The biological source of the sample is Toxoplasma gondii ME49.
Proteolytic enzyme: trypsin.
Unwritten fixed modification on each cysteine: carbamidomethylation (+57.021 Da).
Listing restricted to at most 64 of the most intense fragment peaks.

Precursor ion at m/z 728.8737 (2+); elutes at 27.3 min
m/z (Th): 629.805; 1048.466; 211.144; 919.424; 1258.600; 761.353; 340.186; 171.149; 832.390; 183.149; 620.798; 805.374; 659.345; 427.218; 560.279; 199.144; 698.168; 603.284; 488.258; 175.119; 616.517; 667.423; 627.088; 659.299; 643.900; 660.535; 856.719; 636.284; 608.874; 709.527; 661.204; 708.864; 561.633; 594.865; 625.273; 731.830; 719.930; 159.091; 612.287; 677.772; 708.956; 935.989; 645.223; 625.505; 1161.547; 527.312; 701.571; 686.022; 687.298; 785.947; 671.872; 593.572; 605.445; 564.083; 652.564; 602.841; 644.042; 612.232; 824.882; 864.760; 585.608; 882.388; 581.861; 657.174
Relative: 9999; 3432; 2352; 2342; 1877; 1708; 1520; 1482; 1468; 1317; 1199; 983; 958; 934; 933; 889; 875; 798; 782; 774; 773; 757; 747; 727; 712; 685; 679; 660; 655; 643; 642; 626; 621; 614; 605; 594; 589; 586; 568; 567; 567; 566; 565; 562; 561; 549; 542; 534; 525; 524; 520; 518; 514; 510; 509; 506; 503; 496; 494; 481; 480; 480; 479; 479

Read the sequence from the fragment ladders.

The precursor sits at m/z 728.8737 with charge 2+, so the neutral mass is 1455.733 Da.

From the C-terminus, the y series, with water plus one proton (19.018) as its origin:
y1 175.119: +156.101 = R
y? 488.258: +313.139 = a gap (residues unknown)
y? 603.284: +115.026 = D
y? 761.353: +158.069 = a gap that may be A + S, or G + T (this step gives no order)
y? 832.390: +71.037 = A
y? 919.424: +87.034 = S
y? 1048.466: +129.042 = E
y? 1161.547: +113.081 = L/I
y? 1258.600: +97.053 = P
What remains between the final y ion and the whole peptide (MH+)? 198.14 = perhaps V + V

What the steps support is (198.14 Da)PLESA(158.069 Da)D(313.139 Da)R; they leave the rest open. L = Leu or Ile.

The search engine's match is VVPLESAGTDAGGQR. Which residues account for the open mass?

198.14 = VV (calculated 198.137)
158.069 = GT (calculated 158.069)
313.139 = AGGQ (calculated 313.139)
Total: 1455.732 Da calculated, 1455.733 Da from the precursor.

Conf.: 99%
Ion assignments:
- 175.119: y1
- 488.258: y5
- 603.284: y6
- 761.353: y8
- 832.390: y9
- 919.424: y10
- 1048.466: y11
- 1161.547: y12
- 1258.600: y13
- 629.805: y13(2+)
- 199.144: b2
- 620.798: y13-H2O(2+)
- 171.149: a2
- 183.149: int(PL-CO)
- 211.144: int(PL)
- 340.186: int(PLE)
- 427.218: int(PLES)